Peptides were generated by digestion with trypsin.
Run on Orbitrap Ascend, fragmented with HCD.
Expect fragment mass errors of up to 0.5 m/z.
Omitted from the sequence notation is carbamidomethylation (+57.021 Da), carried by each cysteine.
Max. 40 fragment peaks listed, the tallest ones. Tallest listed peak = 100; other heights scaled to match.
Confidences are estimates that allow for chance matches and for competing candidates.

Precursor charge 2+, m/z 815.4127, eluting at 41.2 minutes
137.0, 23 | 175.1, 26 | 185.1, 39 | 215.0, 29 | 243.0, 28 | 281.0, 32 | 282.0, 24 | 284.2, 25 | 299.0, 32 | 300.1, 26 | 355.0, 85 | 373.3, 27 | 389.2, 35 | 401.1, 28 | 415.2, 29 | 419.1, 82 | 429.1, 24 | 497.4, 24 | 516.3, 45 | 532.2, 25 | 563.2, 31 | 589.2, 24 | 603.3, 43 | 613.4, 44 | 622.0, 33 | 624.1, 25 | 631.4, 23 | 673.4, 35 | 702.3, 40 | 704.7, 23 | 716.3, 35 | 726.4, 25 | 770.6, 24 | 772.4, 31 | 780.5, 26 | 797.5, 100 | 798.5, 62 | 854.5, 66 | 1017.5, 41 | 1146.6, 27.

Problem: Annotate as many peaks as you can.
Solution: 215.0 -> a2+, 243.0 -> b2+, 284.2 -> y2+, 613.4 -> b5+, 726.4 -> y7+, 780.5 -> y8-NH3+, 797.5 -> y8+, 798.5 -> y8+ iso1, 854.5 -> y9+, 1017.5 -> y10+, 1146.6 -> y11+

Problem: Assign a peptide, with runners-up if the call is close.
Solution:
#1 ELIQEYGAQSGGLEK[+8.0142] (0.99)

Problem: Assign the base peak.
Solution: mz=797.5; ion=y8+; description=the last 8 residues (AQSGGLEK), charge 1+

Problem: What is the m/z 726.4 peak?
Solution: Identity of m/z 726.4: y7+ - the last 7 residues (QSGGLEK), charge 1+.

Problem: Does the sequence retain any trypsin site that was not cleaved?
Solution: Missed sites: 0.

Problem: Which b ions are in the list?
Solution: b2 and b5.